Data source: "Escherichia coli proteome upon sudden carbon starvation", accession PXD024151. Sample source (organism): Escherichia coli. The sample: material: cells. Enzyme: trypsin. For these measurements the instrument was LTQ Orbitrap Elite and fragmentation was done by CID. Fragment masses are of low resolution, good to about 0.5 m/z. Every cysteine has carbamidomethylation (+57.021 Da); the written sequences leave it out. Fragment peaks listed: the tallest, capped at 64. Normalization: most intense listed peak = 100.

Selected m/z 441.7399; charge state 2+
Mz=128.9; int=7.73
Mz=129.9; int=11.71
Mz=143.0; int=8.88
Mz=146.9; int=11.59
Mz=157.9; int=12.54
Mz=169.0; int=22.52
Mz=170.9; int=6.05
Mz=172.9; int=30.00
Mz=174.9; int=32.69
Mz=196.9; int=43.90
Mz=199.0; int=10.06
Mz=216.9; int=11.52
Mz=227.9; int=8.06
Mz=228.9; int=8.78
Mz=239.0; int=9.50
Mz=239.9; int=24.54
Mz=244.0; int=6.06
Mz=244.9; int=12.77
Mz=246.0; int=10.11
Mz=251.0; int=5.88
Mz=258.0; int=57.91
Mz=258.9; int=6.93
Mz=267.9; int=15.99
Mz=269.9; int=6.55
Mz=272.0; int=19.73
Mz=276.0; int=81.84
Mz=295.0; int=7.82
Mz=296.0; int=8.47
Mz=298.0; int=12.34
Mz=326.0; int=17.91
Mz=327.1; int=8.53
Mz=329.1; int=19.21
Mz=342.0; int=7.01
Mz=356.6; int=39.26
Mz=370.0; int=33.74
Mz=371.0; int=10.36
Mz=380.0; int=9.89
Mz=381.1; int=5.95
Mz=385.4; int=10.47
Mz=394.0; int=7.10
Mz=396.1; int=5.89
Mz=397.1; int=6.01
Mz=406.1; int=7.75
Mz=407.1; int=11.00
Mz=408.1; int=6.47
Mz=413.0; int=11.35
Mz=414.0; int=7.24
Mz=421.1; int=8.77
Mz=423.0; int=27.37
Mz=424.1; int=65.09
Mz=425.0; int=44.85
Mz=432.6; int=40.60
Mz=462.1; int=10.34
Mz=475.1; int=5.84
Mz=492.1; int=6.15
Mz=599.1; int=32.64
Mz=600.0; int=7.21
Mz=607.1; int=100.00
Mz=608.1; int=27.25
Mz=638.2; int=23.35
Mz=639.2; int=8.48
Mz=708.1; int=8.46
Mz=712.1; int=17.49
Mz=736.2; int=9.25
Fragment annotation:
  146.9 y1
  276.0 y2
  462.1 y4
  599.1 y5
  712.1 y6
  356.6 y6++
  413.0 y7++
  170.9 b2
  421.1 b4
  492.1 b5
  607.1 b6
  736.2 b7
  128.9 y1-H2O
  129.9 y1-NH3
  143.0 a2
  432.6 precursor-H2O++
  600.0 y5 isotope
  608.1 b6 isotope
ID: GIIHADEK, probability 0.99
Formula: C38H63N11O13
Monoisotopic mass: 881.4607 Da
Mass error: +5.2 ppm
Cleavages seen: 7 of 7
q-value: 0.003
Protein: Glutamyl-Q tRNA(Asp) synthetase (gluQ, Q8X909)
Measured neutral mass: 881.465 Da